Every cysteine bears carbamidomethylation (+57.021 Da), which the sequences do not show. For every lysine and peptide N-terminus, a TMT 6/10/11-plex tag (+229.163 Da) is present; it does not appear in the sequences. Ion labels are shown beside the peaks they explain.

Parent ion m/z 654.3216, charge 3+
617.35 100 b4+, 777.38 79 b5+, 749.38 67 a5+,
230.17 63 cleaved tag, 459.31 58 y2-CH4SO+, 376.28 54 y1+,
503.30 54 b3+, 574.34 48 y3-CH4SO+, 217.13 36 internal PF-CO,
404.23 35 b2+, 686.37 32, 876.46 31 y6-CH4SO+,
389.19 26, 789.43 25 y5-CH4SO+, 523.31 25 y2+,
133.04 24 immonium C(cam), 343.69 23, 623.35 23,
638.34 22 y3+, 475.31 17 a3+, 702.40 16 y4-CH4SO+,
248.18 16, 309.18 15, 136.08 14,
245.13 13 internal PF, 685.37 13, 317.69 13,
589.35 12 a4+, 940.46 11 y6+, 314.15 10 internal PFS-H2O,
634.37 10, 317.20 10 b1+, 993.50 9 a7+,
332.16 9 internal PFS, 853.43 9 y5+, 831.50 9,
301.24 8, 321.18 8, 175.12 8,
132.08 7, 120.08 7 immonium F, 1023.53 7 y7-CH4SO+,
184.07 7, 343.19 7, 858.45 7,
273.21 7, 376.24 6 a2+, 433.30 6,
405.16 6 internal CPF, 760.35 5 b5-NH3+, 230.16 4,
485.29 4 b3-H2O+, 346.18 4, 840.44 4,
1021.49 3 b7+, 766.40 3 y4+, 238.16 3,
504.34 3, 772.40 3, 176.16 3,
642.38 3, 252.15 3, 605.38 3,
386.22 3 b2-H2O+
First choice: SSVNCPFSSQDM[Oxidation]K
Reliability: firm, 99%
Modified residues: oxidation on M12
Chemical formula: C76[13C]8H135N19[15N]2O28S2
Error: -0.3 ppm
Intensity explained: 75%
Backbone bonds with an ion: 11 of 12
Protein: ATP-dependent RNA helicase A (DHX9, Q08211)
Position in protein: 1025-1037
Observed mass: 1959.943 Da
Order taken from the database: P6-F7

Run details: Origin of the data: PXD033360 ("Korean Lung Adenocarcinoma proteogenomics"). The sample is from Homo sapiens. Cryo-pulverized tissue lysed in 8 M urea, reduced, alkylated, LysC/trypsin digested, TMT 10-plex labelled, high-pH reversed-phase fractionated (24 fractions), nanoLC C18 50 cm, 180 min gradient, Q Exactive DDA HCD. Conditions of this sample: material: lung tissue; clinical group: never-smoker lung adenocarcinoma without EGFR or ALK alteration; extract: tryptic peptides, high-pH reversed-phase fraction, global proteome; fraction: 17. Digestion was done with trypsin. Mass spectrometer Q Exactive, fragmentation HCD.